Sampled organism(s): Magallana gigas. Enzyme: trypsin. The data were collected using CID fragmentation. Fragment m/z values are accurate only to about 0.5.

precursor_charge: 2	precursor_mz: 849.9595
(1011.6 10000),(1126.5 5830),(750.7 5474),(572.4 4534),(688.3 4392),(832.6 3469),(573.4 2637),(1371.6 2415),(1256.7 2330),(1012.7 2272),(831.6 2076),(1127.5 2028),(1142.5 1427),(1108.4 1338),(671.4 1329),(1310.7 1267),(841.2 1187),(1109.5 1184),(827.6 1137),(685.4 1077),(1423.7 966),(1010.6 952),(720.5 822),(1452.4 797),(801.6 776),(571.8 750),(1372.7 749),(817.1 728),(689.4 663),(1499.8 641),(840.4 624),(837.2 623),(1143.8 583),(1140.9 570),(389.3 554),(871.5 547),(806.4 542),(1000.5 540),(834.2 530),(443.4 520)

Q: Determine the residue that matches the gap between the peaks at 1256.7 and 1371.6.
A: The spacing comes out at 114.9. That corresponds to aspartate (D), residue mass 115.0.

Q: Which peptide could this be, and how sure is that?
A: AQKDNMPLLDAIIEK [very strong, 99%]

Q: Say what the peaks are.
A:
* 389.3 = y3
* 443.4 = b4
* 571.8 = y10++
* 671.4 = b6-NH3 or y6-NH3
* 688.3 = y6 or b6
* 750.7 = y13++
* 801.6 = y7
* 841.2 = parent-H2O++
* 1011.6 = y9
* 1012.7 = y9 isotope
* 1108.4 = b10-H2O
* 1109.5 = b10-H2O isotope
* 1126.5 = b10
* 1127.5 = b10 isotope
* 1142.5 = y10
* 1256.7 = y11
* 1310.7 = b12
* 1371.6 = y12
* 1372.7 = y12 isotope
* 1423.7 = b13
* 1499.8 = y13

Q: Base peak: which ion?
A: You are looking at y9 at m/z 1011.6, which corresponds to the last 9 residues (PLLDAIIEK), charge 1+.